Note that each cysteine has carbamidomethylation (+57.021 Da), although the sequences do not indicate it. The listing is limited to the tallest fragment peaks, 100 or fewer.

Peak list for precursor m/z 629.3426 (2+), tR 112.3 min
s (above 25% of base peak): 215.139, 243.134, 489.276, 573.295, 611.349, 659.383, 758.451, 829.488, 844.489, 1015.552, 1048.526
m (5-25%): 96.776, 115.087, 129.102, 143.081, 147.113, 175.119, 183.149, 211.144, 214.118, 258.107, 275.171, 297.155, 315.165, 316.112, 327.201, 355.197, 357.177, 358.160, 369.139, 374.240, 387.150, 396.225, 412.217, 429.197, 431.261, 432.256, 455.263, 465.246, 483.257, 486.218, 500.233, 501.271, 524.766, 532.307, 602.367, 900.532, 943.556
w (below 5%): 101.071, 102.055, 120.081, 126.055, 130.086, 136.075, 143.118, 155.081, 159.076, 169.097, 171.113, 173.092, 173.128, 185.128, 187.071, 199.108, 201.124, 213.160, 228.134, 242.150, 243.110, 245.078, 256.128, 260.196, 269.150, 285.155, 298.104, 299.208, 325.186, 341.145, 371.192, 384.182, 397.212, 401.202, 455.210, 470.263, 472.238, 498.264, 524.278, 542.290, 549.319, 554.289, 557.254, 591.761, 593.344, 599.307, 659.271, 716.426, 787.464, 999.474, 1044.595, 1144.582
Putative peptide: LEDAAVGIGSVAR [very high, 99%]
Modifications: none; Monoisotopic mass: 1256.6725 Da; Precursor error: -1.4 ppm; Share of listed intensity explained: 52%; Bonds covered: 10 of 12; Measured neutral mass: 1256.671 Da; Order not fixed by the main ion series: S10-A12
Peaks accounted for:
- y1+, 175.12
- y4+, 432.26
- y5+, 489.28
- y6+, 602.37
- y7+, 659.38
- y8+, 758.45
- y9+, 829.49
- y10+, 900.53
- y11+, 1015.55
- y12+, 1144.58
- b2+, 243.13
- b3+, 358.16
- b4+, 429.20
- b5+, 500.23
- b6+, 599.31
- a2+, 215.14
- a4+, 401.20
- a5+, 472.24
- internal-AA-CO, 115.09
- internal-AA, 143.08
- internal-AV-CO, 143.12
- internal-DA-CO, 159.08
- internal-AV, 171.11
- internal-DA, 187.07
- internal-AVG, 228.13
- internal-AAV, 242.15
- internal-ED, 245.08
- internal-DAA, 258.11
- internal-EDA-H2O, 298.10
- internal-GIGS, 315.17
- internal-EDA, 316.11
- internal-VGIG, 327.20
- internal-DAAV, 357.18
- internal-EDAA, 387.15
- imm. E, 102.06

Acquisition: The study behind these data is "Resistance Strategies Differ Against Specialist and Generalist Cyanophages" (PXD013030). Recorded for this sample: organism: Synechococcus; treatment: cyanophage infection. Enzyme used for proteolysis: trypsin. Setup: Q Exactive, HCD.